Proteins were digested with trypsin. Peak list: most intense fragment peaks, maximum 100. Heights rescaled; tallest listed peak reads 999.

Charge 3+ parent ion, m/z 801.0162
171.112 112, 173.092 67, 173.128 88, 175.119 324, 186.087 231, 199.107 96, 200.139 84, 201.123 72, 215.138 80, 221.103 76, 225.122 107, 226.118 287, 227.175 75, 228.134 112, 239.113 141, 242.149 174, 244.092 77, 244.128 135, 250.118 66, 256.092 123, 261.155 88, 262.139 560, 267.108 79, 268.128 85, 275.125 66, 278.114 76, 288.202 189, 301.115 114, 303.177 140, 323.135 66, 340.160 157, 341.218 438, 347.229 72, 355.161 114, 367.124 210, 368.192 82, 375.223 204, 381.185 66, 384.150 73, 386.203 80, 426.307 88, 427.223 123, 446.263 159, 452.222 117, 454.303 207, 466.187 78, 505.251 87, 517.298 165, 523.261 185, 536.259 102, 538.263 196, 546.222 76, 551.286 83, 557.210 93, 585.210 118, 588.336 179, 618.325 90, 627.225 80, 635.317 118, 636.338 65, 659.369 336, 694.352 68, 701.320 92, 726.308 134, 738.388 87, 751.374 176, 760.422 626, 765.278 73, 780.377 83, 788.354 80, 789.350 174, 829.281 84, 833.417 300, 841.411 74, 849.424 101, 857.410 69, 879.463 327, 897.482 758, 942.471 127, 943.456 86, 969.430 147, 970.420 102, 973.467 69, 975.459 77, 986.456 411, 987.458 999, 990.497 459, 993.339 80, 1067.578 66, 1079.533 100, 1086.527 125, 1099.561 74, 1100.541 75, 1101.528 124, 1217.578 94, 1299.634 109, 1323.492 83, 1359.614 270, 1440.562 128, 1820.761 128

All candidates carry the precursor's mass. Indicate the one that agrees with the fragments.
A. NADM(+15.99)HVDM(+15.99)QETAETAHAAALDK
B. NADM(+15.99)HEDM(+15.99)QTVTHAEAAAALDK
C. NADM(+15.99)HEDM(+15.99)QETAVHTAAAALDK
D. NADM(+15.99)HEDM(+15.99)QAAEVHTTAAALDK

Answer: C
For the b and y ions, the match counts are 9 for A, 10 for B, 13 for C and 9 for D.

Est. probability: 0.99
Peaks accounted for:
* 186.087 = b2
* 244.128 = y2-H2O
* 262.139 = y2
* 301.115 = b3
* 375.223 = y3
* 384.150 = b4-CH4SO
* 446.263 = y4
* 517.298 = y5
* 585.210 = b5
* 588.336 = y6
* 659.369 = y7
* 760.422 = y8
* 765.278 = b7-CH4SO
* 829.281 = b7
* 879.463 = y9-H2O
* 897.482 = y9
* 1067.578 = y11
* 1440.562 = b13-CH4SO
* 1820.761 = b17-CH4SO